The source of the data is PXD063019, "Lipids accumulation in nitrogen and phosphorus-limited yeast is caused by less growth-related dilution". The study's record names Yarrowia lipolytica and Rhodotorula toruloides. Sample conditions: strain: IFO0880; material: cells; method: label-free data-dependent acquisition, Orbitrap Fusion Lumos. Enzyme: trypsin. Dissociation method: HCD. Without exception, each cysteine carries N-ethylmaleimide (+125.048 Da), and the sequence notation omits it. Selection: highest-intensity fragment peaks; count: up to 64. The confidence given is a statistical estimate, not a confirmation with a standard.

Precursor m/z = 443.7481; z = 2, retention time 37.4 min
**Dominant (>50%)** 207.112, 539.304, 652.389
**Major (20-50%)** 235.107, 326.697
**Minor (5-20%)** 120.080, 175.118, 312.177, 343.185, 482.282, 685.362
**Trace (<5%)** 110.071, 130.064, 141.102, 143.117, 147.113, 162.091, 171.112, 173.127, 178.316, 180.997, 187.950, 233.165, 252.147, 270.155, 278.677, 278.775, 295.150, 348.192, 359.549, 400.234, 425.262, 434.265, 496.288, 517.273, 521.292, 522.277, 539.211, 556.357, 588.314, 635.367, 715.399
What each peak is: 175.118 = y1, 425.262 = y3, 539.304 = y4, 270.155 = y4++, 652.389 = y5, 326.697 = y5++, 235.107 = b2, 348.192 = b3, 521.292 = y4-H2O, 522.277 = y4-NH3, 635.367 = y5-NH3, 207.112 = a2, 110.071 = Imm-H, 120.080 = Imm-F
Matches:
1) FSINHLR [leaning]
2) FSINLHR [doubtful]
Precursor neutral mass: 885.482 Da